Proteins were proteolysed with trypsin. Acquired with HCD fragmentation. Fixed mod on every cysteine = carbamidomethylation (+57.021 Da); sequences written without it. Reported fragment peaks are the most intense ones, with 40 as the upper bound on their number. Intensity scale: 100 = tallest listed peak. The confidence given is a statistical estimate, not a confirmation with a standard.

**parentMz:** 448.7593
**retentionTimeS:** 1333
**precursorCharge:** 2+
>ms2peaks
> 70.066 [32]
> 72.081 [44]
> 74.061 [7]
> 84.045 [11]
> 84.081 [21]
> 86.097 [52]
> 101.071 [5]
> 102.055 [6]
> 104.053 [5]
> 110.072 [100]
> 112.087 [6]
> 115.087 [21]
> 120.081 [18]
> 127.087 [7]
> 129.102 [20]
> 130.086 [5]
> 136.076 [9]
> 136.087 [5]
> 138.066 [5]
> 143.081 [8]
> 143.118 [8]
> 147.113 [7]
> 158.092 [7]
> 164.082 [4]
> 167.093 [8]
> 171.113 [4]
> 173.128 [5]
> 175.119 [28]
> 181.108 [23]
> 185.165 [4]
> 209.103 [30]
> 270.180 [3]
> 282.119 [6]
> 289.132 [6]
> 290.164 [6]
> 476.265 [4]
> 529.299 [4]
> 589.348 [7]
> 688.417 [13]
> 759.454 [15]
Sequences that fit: {"HAVIGLMR": "moderate, 75%", "HAVLGLMR": "very weak, 25%"}
Mass alone cannot separate the I and L versions.
Measured neutral mass: 895.504 Da
Matched peaks, taking the likeliest candidate:
72.081 immonium V
86.097 immonium L/I
104.053 immonium M
110.072 immonium H
112.087 immonium R-NH3
143.118 internal AV-CO
158.092 y1-NH3
171.113 internal AV
175.119 y1
181.108 a2
209.103 b2
270.180 internal VIG
289.132 y2-NH3
290.164 b3-H2O
476.265 y4
589.348 y5
688.417 y6
759.454 y7